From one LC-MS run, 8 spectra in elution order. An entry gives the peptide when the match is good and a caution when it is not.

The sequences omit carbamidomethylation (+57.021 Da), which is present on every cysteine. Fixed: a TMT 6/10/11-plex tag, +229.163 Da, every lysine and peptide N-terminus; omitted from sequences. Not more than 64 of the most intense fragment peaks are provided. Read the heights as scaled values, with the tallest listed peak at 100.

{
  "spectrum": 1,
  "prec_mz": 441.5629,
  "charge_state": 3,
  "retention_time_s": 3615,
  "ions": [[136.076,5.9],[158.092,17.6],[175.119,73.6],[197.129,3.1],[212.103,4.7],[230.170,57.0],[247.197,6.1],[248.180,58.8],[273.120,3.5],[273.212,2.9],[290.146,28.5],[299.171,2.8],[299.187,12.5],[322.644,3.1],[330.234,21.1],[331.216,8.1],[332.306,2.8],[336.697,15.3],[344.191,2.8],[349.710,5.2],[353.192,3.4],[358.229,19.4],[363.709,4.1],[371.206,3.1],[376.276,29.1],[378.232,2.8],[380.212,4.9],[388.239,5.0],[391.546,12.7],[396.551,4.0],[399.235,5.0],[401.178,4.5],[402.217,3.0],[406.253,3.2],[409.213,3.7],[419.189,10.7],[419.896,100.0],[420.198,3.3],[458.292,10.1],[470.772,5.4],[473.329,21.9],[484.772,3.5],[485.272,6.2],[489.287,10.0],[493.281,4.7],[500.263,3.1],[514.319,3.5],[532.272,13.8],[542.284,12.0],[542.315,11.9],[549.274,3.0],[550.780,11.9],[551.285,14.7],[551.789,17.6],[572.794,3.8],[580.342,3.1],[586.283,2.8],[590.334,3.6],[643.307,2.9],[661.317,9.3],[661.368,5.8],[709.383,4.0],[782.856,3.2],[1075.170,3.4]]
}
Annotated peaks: y1 = 175.119, y2 = 290.146, y3 = 419.189, y4 = 532.272, y5 = 661.317, y6++ = 409.213, b1 = 358.229, b3 = 661.368, y1-NH3 = 158.092, y2-NH3 = 273.120, y3-H2O = 401.178, y5-H2O = 643.307, a1 = 330.234, prec-CH4SO+++ = 419.896, int(REL) = 399.235, intact tag = 230.170
Possible identities:
  QM(ox)RELEDR as its M+1 isotope, 99%

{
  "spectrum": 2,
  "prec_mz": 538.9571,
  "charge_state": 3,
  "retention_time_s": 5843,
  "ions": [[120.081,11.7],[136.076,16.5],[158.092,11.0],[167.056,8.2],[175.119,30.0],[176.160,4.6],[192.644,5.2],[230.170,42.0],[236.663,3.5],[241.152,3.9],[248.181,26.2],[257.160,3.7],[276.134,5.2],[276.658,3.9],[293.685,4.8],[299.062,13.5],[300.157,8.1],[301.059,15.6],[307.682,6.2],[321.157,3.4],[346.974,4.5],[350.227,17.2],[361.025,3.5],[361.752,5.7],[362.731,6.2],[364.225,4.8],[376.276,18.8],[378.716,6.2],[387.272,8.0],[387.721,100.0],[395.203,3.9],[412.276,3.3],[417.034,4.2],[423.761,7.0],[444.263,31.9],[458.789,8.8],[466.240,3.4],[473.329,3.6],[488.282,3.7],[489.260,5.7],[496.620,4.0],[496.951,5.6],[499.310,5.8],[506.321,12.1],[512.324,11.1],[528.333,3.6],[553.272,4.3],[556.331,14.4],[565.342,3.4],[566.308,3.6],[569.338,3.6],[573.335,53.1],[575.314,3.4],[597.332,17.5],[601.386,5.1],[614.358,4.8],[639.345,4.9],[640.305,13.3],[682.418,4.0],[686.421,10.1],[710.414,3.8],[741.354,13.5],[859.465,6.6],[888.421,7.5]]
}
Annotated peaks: y1 = 175.119, y3 = 395.203, y4 = 466.240, y5 = 553.272, y6 = 640.305, y7 = 741.354, y8 = 888.421, b3 = 614.358, b3++ = 307.682, b4++ = 364.225, b6++ = 488.282, b8++ = 575.314, b10++ = 639.345, y1-NH3 = 158.092, y2-NH3 = 321.157, b3-NH3 = 597.332, b4-NH3 = 710.414, b8-H2O++ = 566.308, immonium F = 120.081, immonium Y = 136.076, intact tag = 230.170
Possible identities:
  RNNLFTSSAGYR, 99%

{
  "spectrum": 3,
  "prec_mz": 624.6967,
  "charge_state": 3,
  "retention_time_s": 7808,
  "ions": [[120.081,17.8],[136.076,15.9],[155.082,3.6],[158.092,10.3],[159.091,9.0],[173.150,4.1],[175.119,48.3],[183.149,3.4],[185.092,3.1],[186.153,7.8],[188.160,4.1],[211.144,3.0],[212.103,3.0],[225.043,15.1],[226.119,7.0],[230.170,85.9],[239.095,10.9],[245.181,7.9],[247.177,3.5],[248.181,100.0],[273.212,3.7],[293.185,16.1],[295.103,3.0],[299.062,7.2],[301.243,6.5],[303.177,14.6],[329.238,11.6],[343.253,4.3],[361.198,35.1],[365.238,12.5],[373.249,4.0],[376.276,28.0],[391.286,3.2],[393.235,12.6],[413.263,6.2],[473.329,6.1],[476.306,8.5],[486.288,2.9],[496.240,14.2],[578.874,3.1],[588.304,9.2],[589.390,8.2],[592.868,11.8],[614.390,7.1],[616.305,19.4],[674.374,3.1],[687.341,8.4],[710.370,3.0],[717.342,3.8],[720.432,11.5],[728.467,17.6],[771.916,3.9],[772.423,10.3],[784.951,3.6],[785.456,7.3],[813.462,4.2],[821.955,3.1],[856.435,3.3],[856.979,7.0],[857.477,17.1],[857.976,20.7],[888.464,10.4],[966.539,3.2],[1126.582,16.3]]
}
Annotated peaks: y1 = 175.119, y3 = 303.177, y6 = 616.305, y7 = 687.341, y11 = 1126.582, y14++ = 771.916, b1 = 329.238, b2 = 476.306, b3 = 589.390, b4++ = 373.249, b8++ = 592.868, b11++ = 720.432, b12++ = 784.951, b13++ = 813.462, y1-NH3 = 158.092, b4-NH3 = 728.467, b5-NH3++ = 413.263, a1 = 301.243, immonium F = 120.081, intact tag = 230.170, y14++ isotope = 772.423, b12++ isotope = 785.456
Possible identities:
  VFLRPLTQAPSEGAR as its M+1 isotope, 99%

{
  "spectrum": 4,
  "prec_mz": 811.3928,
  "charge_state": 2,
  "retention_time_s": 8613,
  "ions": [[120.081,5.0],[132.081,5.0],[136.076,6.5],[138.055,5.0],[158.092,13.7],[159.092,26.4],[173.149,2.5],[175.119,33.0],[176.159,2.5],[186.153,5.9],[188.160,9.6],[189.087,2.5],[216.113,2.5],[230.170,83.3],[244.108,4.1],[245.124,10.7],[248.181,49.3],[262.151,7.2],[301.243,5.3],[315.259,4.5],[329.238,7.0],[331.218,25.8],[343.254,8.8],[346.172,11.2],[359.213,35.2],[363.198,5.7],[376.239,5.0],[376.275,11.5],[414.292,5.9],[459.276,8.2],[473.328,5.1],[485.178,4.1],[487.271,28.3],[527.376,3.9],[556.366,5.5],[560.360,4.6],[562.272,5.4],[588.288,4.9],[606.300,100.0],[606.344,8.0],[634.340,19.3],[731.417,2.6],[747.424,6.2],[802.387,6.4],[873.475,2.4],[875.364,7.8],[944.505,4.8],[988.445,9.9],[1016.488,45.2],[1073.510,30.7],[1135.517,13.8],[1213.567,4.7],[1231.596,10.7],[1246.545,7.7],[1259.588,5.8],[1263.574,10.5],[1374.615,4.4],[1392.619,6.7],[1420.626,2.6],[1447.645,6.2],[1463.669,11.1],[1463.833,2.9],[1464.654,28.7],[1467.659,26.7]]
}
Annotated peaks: y1 = 175.119, y2 = 262.151, y3 = 363.198, y5 = 606.300, y8 = 875.364, y9 = 988.445, y10 = 1135.517, y11 = 1263.574, b1 = 359.213, b2 = 487.271, b3 = 634.340, b4 = 747.424, b7 = 1016.488, b8 = 1073.510, b9 = 1259.588, y1-NH3 = 158.092, y2-NH3 = 245.124, y3-NH3 = 346.172, y5-H2O = 588.288, y11-NH3 = 1246.545, a1 = 331.218, a2 = 459.276, a3 = 606.344, a9 = 1231.596, prec-H2O++ = 802.387, int(TS) = 189.087, int(GW-CO) = 216.113, int(GW) = 244.108, immonium F = 120.081, immonium W = 159.092, intact tag = 230.170
Possible identities:
  EQFLDGD(-h2o)GWTSR, 45%
  EQFLD(-h2o)GDGWTSR, 45%
These differ only in where the modification sits.

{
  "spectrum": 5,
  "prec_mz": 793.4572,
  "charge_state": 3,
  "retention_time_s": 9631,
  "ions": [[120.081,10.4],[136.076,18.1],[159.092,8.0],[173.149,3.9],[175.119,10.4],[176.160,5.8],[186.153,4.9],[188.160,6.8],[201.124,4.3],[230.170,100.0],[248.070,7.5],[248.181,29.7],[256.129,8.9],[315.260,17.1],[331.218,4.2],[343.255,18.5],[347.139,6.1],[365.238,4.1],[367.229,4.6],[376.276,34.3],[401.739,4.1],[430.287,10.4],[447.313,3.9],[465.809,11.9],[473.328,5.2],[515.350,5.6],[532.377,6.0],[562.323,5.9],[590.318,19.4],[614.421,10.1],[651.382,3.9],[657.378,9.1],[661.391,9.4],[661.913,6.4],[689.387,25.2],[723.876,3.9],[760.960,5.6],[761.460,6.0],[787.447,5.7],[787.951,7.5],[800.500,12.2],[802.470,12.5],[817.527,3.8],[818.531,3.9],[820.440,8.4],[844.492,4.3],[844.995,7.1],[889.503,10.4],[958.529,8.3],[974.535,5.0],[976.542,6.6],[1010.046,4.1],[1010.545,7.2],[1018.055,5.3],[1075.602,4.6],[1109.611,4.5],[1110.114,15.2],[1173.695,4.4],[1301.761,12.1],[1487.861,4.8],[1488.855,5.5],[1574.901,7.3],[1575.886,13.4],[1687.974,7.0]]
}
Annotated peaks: y1 = 376.276, y2 = 532.377, y4 = 817.527, y5++ = 465.809, y7 = 1173.695, y9 = 1301.761, y9++ = 651.382, y11 = 1487.861, y12 = 1574.901, y12++ = 787.951, y13 = 1687.974, y13++ = 844.492, b1 = 343.255, b2 = 430.287, b3 = 590.318, b4 = 689.387, b5 = 802.470, b6 = 889.503, b7 = 976.542, b8 = 1075.602, y2-NH3 = 515.350, y3-NH3 = 614.421, y4-NH3 = 800.500, b7-H2O = 958.529, a1 = 315.260, a3 = 562.323, a4 = 661.391, int(IS) = 201.124, int(SC) = 248.070, int(SCV) = 347.139, immonium W = 159.092, intact tag = 230.170, y4 isotope = 818.531, y13++ isotope = 844.995, y11 isotope = 1488.855
Possible identities:
  LSCVISSVGANEIWVRK as its M+2 isotope, 99%

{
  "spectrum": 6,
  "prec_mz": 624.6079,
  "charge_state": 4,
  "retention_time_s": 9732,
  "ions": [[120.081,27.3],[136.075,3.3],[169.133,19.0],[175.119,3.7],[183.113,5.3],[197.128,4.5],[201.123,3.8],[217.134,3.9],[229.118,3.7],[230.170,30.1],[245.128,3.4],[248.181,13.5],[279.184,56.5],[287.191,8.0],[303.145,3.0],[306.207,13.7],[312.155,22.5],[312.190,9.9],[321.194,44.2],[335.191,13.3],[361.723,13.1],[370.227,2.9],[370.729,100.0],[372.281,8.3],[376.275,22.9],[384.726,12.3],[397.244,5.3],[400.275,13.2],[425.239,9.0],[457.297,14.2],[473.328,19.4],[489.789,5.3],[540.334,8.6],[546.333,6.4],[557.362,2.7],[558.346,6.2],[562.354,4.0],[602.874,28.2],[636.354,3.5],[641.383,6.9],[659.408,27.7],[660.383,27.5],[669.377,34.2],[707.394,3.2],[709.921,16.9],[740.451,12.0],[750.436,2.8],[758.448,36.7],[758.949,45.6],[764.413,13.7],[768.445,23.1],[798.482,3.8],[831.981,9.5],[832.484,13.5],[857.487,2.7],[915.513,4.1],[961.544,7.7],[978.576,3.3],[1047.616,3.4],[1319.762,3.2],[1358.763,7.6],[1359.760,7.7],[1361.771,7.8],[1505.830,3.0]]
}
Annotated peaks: y1 = 376.275, y2 = 562.354, y3 = 659.408, y5 = 978.576, y5++ = 489.789, y6++ = 546.333, y7++ = 602.874, y8 = 1319.762, y8++ = 660.383, y9++ = 709.921, y10++ = 758.448, y11++ = 831.981, b1 = 287.191, b2 = 400.275, b3 = 457.297, y4-NH3 = 798.482, y5-NH3 = 961.544, b4-CH4SO = 540.334, b5-CH4SO = 669.377, b6-CH4SO = 768.445, b7-CH4SO = 915.513, a2 = 372.281, int(PVD) = 312.155, int(PVDL) = 425.239, immonium F = 120.081, immonium Y = 136.075, intact tag = 230.170, y10++ isotope = 758.949, y11++ isotope = 832.484
Possible identities:
  GLGM(ox)EVFPVDLIYRPWK as its M+1 isotope, 90%

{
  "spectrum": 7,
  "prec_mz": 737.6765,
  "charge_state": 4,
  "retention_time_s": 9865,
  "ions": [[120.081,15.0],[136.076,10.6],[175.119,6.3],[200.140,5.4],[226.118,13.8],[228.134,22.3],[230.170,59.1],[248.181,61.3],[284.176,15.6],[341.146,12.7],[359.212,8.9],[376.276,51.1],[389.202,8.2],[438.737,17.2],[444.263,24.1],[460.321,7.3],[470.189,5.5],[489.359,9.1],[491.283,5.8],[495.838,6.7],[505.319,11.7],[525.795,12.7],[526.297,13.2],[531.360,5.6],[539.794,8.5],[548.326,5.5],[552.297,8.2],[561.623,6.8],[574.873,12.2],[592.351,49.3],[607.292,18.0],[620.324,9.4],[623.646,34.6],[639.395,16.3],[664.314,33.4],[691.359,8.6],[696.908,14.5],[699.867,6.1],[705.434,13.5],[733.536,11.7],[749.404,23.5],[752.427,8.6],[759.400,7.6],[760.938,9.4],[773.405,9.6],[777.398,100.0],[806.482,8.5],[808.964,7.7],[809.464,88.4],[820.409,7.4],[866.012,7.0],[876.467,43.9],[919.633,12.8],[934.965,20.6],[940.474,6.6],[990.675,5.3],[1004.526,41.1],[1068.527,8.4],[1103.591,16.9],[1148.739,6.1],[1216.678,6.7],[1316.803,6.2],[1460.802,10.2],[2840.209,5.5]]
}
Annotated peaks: y1 = 376.276, y2 = 733.536, y4 = 919.633, y4++ = 460.321, y5 = 990.675, y5++ = 495.838, y6++ = 531.360, y7 = 1148.739, y7++ = 574.873, y8++ = 639.395, y9++ = 696.908, y10++ = 760.938, y11++ = 809.464, y12++ = 866.012, b3 = 607.292, b4 = 664.314, b5 = 777.398, b6 = 876.467, b7 = 1004.526, b8 = 1103.591, b9 = 1216.678, y10-NH3++ = 752.427, a5 = 749.404, int(VQ-CO) = 200.140, int(PQ) = 226.118, int(VQ) = 228.134, int(PQD) = 341.146, int(PQDE) = 470.189, immonium F = 120.081, intact tag = 230.170
Possible identities:
  DFDGLVQVIIPQDESAASVKK as its M+1 isotope, 99%

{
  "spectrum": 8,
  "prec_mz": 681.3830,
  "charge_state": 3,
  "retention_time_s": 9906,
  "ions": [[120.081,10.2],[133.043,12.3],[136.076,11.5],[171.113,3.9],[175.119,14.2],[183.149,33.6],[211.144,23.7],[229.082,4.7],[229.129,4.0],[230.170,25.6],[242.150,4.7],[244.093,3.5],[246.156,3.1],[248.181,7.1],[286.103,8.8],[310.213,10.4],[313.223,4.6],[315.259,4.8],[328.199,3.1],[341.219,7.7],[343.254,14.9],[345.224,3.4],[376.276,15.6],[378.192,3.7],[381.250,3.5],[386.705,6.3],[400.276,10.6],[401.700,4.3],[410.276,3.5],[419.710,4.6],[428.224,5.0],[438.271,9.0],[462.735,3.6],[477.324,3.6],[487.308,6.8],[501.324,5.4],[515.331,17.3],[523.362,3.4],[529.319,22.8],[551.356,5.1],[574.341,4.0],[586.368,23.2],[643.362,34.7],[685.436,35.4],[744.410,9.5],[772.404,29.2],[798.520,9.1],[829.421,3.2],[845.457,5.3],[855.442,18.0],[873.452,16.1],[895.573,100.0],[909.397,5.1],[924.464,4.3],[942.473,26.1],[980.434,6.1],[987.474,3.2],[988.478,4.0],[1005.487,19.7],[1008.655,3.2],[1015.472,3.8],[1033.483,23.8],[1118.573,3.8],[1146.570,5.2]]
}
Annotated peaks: y1 = 175.119, y2 = 246.156, y3 = 345.224, y5 = 515.331, y6 = 586.368, y7 = 685.436, y8 = 798.520, y9 = 895.573, y10 = 1008.655, b1 = 343.254, b2 = 400.276, b3 = 529.319, b4 = 643.362, b5 = 772.404, b6 = 873.452, b7 = 1033.483, b8 = 1146.570, y2-NH3 = 229.129, y3-NH3 = 328.199, b6-H2O = 855.442, b7-H2O = 1015.472, a1 = 315.259, a3 = 501.324, a5 = 744.410, a6 = 845.457, a7 = 1005.487, a8 = 1118.573, int(VA) = 171.113, int(IP-CO) = 183.149, int(IP) = 211.144, int(AGI) = 242.150, int(EN) = 244.093, int(PIV) = 310.213, int(IVAG) = 341.219, int(PIVA) = 381.250, int(PIVAG) = 438.271, int(PIVAGI) = 551.356, immonium C(cam) = 133.043, intact tag = 230.170
Possible identities:
  LGENETCIPIVAGIVAR as its M+1 isotope, 99%

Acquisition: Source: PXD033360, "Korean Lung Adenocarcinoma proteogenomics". Source species: Homo sapiens. Proteolytic enzyme: trypsin. Run on Q Exactive, fragmented with HCD.